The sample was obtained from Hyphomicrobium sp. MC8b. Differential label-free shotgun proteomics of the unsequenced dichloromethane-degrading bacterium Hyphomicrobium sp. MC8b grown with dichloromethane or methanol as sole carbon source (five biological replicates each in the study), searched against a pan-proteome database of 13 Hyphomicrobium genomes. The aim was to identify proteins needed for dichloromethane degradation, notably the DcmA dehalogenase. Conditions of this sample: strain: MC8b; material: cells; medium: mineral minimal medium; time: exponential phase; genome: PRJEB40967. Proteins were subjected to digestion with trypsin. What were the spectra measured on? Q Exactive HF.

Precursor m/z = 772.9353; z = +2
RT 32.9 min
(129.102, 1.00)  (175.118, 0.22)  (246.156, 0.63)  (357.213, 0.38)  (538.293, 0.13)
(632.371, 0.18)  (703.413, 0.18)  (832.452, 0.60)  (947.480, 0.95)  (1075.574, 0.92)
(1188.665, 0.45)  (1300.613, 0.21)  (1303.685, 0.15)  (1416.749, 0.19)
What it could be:
* KLDIKDEATATAIR (very strong)
Modifications: none; Formula: C66H117N19O23; Error: -0.6 ppm; Matched intensity: 70%; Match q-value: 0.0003; Neutral mass: 1543.856 Da
Marked peaks:
  175.118 y1
  357.213 b3
  538.293 y10^2
  632.371 y6
  703.413 y7
  832.452 y8
  947.480 y9
  1075.574 y10
  1188.665 y11
  1303.685 y12
  1416.749 y13